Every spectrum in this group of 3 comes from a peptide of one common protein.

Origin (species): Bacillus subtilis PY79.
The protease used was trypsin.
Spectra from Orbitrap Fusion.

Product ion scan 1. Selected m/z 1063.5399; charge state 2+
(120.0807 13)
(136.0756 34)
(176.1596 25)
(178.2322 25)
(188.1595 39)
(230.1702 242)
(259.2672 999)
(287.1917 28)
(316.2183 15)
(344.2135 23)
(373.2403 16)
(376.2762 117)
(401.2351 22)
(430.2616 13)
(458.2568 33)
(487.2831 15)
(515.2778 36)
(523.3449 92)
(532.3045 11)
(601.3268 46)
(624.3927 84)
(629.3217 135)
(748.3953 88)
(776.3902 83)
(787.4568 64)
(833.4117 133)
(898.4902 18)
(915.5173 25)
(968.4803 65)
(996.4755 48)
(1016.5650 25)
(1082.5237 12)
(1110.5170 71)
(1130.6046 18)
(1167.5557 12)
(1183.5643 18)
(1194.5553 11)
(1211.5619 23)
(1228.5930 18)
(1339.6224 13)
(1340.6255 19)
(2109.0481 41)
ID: (tmt)-GGGGGNFGYNTQYTFK(tmt) [0.99]
Ions assigned:
- 230.1702: tag ion
- 629.3217: b6
- 833.4117: b8
- 376.2762: y1
- 523.3449: y2
- 748.3953: a7
- 624.3927: y3
- 776.3902: b7
- 1110.5170: b10
- 968.4803: a9
- 787.4568: y4
- 996.4755: b9
- 601.3268: a6
- 515.2778: b5
- 136.0756: immonium Y
- 458.2568: b4
- 287.1917: b1
- 1016.5650: y6
- 915.5173: y5
- 344.2135: b2
- 1211.5619: b11
- 401.2351: b3
- 1340.6255: b12 13C
- 1183.5643: a11
- 898.4902: y5-17
- 1130.6046: y7
- 373.2403: a3
- 487.2831: a5
- 316.2183: a2
- 430.2616: a4
- 120.0807: immonium F
- 1339.6224: b12
- 1082.5237: a10

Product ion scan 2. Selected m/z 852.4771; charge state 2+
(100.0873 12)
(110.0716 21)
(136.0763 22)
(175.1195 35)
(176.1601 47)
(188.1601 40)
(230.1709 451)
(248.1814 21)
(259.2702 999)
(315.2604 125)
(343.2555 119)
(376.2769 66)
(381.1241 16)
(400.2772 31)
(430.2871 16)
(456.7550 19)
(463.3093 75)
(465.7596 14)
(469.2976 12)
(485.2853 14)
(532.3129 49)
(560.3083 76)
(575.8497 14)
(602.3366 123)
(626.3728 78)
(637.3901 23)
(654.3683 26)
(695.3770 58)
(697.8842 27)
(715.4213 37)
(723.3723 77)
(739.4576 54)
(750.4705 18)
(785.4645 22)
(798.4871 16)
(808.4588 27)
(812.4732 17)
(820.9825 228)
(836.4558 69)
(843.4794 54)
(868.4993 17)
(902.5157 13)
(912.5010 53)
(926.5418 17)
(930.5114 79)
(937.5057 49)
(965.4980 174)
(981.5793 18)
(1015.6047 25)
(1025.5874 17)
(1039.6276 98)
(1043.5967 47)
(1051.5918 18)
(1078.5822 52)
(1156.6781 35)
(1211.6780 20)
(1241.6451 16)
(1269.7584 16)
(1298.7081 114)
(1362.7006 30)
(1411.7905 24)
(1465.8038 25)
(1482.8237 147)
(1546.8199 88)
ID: (tmt)-LGC(cam)YLEIYSK(tmt) [0.99]
Ions assigned:
- 230.1709: tag ion
- 965.4980: b6
- 315.2604: a1
- 343.2555: b1
- 626.3728: y3
- 723.3723: b4
- 560.3083: b3
- 463.3093: y2
- 836.4558: b5
- 376.2769: y1
- 695.3770: a4
- 739.4576: y4
- 843.4794: precursor-18^2+
- 1078.5822: b7
- 532.3129: a3
- 937.5057: a6
- 400.2772: b2
- 808.4588: a5
- 136.0763: immonium Y
- 981.5793: y6
- 868.4993: y5
- 1241.6451: b8
- 381.1241: int. GC(cam)Y

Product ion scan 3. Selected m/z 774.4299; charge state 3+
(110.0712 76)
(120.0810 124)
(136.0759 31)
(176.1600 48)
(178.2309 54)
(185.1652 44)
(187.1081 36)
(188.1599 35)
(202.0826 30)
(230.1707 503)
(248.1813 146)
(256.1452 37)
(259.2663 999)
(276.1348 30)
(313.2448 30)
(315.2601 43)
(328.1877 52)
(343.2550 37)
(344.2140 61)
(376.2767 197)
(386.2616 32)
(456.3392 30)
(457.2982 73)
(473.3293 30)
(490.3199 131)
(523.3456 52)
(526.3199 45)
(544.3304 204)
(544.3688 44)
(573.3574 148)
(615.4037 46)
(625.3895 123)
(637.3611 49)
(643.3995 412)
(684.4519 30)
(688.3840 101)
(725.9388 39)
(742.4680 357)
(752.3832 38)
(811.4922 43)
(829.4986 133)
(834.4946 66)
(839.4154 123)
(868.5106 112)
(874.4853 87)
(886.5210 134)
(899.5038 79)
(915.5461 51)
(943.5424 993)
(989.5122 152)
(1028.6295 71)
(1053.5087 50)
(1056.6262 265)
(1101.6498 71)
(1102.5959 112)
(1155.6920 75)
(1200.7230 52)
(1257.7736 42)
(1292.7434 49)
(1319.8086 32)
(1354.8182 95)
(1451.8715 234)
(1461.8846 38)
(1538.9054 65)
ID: (tmt)-NLSVVSGGIVIDVSDM(ox)NK(tmt) [0.99]
Ions assigned:
- 943.5424: b8
- 230.1707: tag ion
- 643.3995: b4
- 742.4680: b5
- 1056.6262: b9
- 544.3304: b3
- 376.2767: y1
- 989.5122: y7-64
- 573.3574: y3-64
- 886.5210: b7
- 829.4986: b6
- 490.3199: y2
- 839.4154: y5
- 625.3895: b4-18
- 1102.5959: y8-64
- 868.5106: b7-18
- 688.3840: y4-64
- 874.4853: y6-64
- 1155.6920: b10
- 457.2982: b2
- 1028.6295: a9
- 344.2140: b1
- 328.1877: int. VID
- 915.5461: a8
- 1053.5087: y7
- 637.3611: y3
- 615.4037: a4
- 526.3199: b3-18
- 811.4922: b6-18
- 752.3832: y4
- 187.1081: int. SV
- 202.0826: int. SGG

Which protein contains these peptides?
Uncharacterized FAD-linked oxidoreductase YvdP (yvdP, O06997).

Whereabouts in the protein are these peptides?
NLSVVSGGIVIDVSDMNK (71-88), GGGGGNFGYNTQYTFK (182-197), LGCYLEIYSK (235-244).

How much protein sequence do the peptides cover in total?
They cover 44 of 447 residues (10%).